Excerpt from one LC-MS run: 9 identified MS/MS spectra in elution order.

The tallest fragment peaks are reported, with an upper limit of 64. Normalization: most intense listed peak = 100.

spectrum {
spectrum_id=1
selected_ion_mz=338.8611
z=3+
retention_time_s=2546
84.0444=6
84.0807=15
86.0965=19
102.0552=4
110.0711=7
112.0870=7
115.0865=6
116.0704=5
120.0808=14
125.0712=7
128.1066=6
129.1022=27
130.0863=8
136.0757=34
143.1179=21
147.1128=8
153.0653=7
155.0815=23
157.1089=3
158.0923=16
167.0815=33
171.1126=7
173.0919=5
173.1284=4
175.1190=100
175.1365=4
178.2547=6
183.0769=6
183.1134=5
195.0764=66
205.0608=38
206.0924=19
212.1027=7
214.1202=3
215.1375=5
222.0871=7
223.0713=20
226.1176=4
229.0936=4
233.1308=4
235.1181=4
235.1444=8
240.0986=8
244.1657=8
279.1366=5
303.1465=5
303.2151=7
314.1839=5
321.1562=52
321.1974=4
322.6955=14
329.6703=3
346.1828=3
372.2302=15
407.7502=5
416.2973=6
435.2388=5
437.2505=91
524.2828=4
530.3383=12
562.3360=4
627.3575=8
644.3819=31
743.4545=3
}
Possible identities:
* EAAVNNLKR (prob. 99%)
Peak annotations: E-H2O immonium 84.0444, K-NH3 immonium 84.0807, L/I immonium 86.0965, a1 102.0552, R-NH3 immonium 112.0870, y1-H2O 157.1089, y1-NH3 158.0923, a2 173.0919, y1 175.1190, b2-H2O 183.0769, y2 303.2151, y5-NH3²⁺ 314.1839, y5²⁺ 322.6955, y6²⁺ 372.2302, y7²⁺ 407.7502, y3 416.2973, y4 530.3383, y5-NH3 627.3575, y5 644.3819, y6 743.4545

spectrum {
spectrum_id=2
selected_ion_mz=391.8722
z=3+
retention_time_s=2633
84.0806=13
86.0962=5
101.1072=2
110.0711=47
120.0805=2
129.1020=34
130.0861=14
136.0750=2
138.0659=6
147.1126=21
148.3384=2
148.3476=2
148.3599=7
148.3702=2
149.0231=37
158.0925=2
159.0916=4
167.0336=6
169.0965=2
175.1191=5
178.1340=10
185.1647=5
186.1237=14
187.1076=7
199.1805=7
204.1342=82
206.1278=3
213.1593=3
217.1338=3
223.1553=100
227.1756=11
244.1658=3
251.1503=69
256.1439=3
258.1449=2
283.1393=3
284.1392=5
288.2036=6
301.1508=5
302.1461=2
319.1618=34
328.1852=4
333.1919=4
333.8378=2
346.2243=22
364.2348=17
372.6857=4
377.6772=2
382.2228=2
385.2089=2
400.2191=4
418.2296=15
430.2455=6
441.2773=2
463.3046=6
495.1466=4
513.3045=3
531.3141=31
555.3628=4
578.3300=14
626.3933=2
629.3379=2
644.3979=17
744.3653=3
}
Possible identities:
* RKTENDPWK (prob. 90%)
Peak annotations: K-NH3 immonium 84.0806, K immonium 101.1072, y1-H2O 129.1020, y1-NH3 130.0861, y1 147.1126, W immonium 159.0916, y2 333.1919, b6²⁺ 372.6857, y3 430.2455, b5 629.3379, b6 744.3653
Probably mixed in: HIIVDGK (2+, m/z 391.23): y2 204.1342, b2 251.1503, y3 319.1618, b3 364.2348, y4 418.2296, b4 463.3046, y5 531.3141, b5 578.3300, y6 644.3979

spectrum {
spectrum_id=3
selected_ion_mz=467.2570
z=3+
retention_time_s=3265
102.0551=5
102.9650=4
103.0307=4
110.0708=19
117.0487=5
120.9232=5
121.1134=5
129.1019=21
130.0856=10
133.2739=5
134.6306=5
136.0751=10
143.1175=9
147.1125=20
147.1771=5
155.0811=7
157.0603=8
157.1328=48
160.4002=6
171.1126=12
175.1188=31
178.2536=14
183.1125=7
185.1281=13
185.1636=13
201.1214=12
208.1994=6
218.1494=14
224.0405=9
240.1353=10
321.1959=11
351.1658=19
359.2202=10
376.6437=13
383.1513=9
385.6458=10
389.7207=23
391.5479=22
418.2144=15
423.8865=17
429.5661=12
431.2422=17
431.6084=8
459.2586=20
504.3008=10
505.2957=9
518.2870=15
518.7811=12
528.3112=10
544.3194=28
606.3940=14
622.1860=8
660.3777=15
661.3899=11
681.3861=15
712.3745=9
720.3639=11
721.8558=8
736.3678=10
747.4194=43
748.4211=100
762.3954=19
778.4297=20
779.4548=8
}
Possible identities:
* ISHGNLPHLQQR (prob. 99%)
Peak annotations: H immonium 110.0708, y1 175.1188, b2-H2O 183.1125, b2 201.1214, y6²⁺ 389.7207, y3 431.2422, y4 544.3194, y5 681.3861, y6 778.4297

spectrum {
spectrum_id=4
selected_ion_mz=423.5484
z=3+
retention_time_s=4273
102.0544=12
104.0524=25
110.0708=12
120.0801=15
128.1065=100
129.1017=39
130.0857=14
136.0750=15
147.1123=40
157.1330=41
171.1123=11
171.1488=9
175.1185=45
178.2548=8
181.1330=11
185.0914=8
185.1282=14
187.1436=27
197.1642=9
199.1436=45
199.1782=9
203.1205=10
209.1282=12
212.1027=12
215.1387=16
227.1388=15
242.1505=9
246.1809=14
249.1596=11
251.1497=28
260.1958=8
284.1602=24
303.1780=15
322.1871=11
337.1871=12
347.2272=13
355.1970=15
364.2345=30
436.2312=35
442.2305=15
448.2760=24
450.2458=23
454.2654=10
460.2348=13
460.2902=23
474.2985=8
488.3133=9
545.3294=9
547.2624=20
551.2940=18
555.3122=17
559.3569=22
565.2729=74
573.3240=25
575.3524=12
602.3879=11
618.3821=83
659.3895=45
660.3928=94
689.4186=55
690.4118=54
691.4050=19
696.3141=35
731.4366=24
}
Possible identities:
* KTETLMENFR (prob. 99%)
Peak annotations: E immonium 102.0544, M immonium 104.0524, F immonium 120.0801, y1 175.1185, y2 322.1871, y3 436.2312, b4-H2O 442.2305, b4 460.2348, a5 545.3294, y4-H2O 547.2624, b5-H2O 555.3122, y4 565.2729, b5 573.3240, y5 696.3141

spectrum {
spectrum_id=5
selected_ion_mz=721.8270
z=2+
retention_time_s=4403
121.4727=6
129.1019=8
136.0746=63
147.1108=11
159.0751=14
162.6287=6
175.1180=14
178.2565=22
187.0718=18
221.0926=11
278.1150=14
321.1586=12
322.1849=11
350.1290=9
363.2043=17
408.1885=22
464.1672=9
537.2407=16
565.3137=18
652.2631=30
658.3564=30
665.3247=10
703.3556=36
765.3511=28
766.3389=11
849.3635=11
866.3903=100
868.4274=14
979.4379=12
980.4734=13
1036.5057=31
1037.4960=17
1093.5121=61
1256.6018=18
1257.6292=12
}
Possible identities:
* GEYGGITLDESC[+71.0371]K (prob. 90%)
Peak annotations: y1-H2O 129.1019, Y immonium 136.0746, y1 147.1108, a2 159.0751, b2 187.0718, internal YG 221.0926, internal YGG 278.1150, y2 321.1586, b3 350.1290, y3 408.1885, y4 537.2407, y5 652.2631, y6 765.3511, y7-NH3 849.3635, y7 866.3903, y9 1036.5057, y10 1093.5121, y11 1256.6018

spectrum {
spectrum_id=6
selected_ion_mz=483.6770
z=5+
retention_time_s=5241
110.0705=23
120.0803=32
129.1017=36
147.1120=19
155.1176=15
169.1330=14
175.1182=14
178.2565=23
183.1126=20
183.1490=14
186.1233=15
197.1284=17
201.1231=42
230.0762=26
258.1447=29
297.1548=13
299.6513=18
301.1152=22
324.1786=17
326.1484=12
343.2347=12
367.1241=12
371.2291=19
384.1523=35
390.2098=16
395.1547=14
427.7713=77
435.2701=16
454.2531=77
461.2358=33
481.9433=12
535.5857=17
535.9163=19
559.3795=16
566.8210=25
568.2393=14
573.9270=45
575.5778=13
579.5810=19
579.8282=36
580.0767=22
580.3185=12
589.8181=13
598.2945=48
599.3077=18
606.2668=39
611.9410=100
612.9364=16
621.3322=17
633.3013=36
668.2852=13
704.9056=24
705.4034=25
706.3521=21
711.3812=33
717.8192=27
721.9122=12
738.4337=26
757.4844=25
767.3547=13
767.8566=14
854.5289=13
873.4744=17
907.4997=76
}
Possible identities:
* VGKENFALIHVSLVPVIHGEQK (prob. 90%)
Peak annotations: H immonium 110.0705, F immonium 120.0803, a2 129.1017, y1 147.1120, y2-NH3 258.1447, y5²⁺ 299.6513, internal ALIH 435.2701, y8²⁺ 454.2531, y4 461.2358, y5 598.2945, b13²⁺ 704.9056, b13²⁺ 13C 705.4034, y6 711.3812, y13²⁺ 721.9122, y8 907.4997

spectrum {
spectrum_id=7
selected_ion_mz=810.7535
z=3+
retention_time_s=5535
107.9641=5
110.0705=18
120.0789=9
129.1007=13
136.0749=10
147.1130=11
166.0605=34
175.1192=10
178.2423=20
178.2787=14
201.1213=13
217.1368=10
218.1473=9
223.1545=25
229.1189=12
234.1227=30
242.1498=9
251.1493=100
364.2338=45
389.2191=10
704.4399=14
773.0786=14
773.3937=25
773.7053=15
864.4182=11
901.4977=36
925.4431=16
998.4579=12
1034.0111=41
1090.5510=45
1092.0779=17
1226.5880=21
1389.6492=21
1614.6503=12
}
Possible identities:
* IHIAGLVISHYTDEYSHYLAK (prob. 90%)
Peak annotations: H immonium 110.0705, y1-H2O 129.1007, Y immonium 136.0749, y1 147.1130, y2-NH3 201.1213, y2 218.1473, a2 223.1545, internal IAG 242.1498, b2 251.1493, b3 364.2338, b7 704.4399, y7-NH3 864.4182, y18²⁺ 1034.0111, y19²⁺ 1090.5510, y10 1226.5880, y11 1389.6492

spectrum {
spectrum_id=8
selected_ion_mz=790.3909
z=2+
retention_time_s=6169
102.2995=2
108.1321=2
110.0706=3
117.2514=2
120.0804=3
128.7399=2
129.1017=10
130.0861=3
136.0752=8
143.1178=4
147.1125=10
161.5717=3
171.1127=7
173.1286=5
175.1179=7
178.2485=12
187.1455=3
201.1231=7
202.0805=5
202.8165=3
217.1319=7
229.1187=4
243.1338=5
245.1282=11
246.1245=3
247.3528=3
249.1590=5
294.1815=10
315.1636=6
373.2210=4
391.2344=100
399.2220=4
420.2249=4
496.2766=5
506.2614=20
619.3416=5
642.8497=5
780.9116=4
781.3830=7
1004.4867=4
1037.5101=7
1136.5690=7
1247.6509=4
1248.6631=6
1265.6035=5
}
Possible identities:
* NSLEVNDIFQSWK (prob. 99%)
Peak annotations: F immonium 120.0804, y1-H2O 129.1017, y1-NH3 130.0861, y1 147.1125, b2 202.0805, b3 315.1636, y3 420.2249, p-H2O²⁺ 781.3830, y8 1037.5101, y9 1136.5690, y10 1265.6035

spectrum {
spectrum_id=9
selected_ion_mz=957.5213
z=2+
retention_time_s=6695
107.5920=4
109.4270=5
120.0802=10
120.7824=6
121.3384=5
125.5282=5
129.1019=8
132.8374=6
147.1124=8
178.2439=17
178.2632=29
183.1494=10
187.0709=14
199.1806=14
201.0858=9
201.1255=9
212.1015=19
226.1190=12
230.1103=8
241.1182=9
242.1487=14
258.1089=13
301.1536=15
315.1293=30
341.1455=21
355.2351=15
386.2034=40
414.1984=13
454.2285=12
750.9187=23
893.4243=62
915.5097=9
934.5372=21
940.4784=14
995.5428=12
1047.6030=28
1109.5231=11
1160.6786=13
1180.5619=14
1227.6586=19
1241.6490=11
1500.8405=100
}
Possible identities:
* GEAGVPNEILNYLANVIK (prob. 90%)
Peak annotations: y1-H2O 129.1019, y1 147.1124, b2 187.0709, a3 230.1103, b3 258.1089, b4 315.1293, internal PNE 341.1455, a5 386.2034, b5 414.1984, internal PNEI 454.2285, y13²⁺ 750.9187, y8 934.5372, y13 1500.8405

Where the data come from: Recorded for this sample: organism: Saccharomyces cerevisiae. enzyme=trypsin. Which fragmentation method? HCD.